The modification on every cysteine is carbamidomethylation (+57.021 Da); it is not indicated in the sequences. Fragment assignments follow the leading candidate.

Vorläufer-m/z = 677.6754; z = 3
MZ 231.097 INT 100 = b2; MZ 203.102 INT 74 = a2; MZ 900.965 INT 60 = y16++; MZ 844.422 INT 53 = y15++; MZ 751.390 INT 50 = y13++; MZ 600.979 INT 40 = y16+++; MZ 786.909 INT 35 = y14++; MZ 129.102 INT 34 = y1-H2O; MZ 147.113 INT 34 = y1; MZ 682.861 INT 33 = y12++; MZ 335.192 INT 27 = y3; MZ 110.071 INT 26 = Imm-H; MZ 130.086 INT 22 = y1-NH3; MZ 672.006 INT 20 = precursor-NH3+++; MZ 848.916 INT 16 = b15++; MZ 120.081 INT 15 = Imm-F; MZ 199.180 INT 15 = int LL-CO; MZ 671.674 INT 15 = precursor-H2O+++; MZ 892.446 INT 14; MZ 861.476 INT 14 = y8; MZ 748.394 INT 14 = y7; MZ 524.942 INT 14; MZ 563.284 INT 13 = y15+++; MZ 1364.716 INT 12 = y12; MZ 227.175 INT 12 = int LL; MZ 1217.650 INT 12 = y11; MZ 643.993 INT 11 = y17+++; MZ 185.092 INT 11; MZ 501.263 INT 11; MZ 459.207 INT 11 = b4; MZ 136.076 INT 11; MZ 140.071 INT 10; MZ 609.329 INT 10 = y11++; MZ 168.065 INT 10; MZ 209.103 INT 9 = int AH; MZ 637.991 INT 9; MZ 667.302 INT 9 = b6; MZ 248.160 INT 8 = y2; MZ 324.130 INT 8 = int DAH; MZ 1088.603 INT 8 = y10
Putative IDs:
#1 TELDAHFENLLARADSTK [near certain, 99%]
Chemical formula: C87H139N25O31
Explained intensity: 90%
Backbone bonds with an ion: 13 of 17
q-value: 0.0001
Source protein: Endophilin-B2 (SH3GLB2, Q9NR46)
Location: 33-50
Neutral mass: 2030.004 Da
Residues whose order the peaks leave open: N9-L10, A12-D15

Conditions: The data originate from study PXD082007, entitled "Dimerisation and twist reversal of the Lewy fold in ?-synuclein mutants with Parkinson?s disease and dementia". Sample source (organism): Homo sapiens. Sample details: material: brain; extract: sarkosyl-insoluble fraction; method: label-free LC-MS/MS, Q Exactive Plus. The enzyme used for digestion was trypsin. MS2 fragmentation method: HCD.